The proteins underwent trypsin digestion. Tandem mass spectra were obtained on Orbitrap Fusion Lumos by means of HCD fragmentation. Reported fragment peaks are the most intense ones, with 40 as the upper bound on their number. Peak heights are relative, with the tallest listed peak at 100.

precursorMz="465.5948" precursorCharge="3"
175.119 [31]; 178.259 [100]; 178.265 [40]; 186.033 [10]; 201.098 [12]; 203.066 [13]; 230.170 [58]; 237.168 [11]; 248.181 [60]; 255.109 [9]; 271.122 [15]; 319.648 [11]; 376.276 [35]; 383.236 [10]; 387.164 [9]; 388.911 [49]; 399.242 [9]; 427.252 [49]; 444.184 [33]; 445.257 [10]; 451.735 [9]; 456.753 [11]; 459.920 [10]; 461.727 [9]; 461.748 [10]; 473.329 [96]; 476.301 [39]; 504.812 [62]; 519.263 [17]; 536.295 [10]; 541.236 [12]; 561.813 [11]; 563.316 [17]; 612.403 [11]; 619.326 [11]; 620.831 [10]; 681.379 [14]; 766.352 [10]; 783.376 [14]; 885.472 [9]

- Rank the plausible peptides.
  DDRGPPQRPK(tmt)
How sure: 98%

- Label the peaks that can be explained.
  376.276 → y1+
473.329 → y2+
237.168 → y2++
476.301 → y6++
504.812 → y7++
388.911 → y8+++
427.252 → y9+++
387.164 → b3+
444.184 → b4+
541.236 → b5+
271.122 → b5++
319.648 → b6++
766.352 → b7+
461.727 → b8++
612.403 → y3-NH3+
203.066 → a2+
459.920 → p-NH3+++
230.170 → tag ion